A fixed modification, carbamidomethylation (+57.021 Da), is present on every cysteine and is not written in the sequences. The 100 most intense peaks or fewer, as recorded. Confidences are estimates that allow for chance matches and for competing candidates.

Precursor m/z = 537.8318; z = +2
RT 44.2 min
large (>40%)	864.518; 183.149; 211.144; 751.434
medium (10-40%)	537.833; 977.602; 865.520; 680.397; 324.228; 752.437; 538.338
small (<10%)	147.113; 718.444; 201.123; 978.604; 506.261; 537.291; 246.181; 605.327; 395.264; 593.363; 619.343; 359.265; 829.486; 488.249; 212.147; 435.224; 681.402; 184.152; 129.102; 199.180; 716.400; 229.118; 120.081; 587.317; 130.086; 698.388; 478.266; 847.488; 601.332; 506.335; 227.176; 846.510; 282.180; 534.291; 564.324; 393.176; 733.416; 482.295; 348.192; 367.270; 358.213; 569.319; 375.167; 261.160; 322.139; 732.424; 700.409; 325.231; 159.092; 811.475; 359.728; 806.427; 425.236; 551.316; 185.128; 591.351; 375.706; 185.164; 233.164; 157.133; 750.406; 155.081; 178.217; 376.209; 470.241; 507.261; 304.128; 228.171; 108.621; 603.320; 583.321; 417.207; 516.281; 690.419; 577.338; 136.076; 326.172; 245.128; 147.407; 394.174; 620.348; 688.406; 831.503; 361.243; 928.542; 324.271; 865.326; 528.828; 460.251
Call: LPASLSFLVK
Certainty: 80%
Alternatives: PLASLSFLVK (15%)
Two adjacent residues could be the other way round.
Neutral mass: 1073.649 Da
Peak identities, assuming the first: 864.518 = y8, 183.149 = a2, 211.144 = b2, 537.833 = precursor^2, 865.520 = y8 13C, 538.338 = precursor^2 13C, 147.113 = y1, 201.123 = SL internal, 246.181 = y2, 593.363 = y5, 359.265 = y3, 829.486 = b8, 212.147 = b2 13C, 435.224 = SLSF internal, 184.152 = a2 13C, 129.102 = y1-H2O, 716.400 = b7, 120.081 = Imm-F, 130.086 = y1-NH3, 698.388 = b7-H2O, 847.488 = y8-NH3, 506.335 = y4, 846.510 = y8-H2O, 282.180 = b3, 482.295 = b5, 348.192 = LSF internal, 261.160 = FL internal, 811.475 = b8-H2O, 551.316 = b6-H2O, 233.164 = FL-CO internal, 228.171 = y2-H2O, 603.320 = PASLSF internal, 688.406 = a7, 928.542 = b9, 528.828 = precursor-H2O^2

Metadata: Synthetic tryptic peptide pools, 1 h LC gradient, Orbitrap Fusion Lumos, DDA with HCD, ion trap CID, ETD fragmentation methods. Sample details: run type: standard; material: synthetic tryptic peptide pool. Fragmentation was carried out by HCD. These are synthetic peptides, not a digest.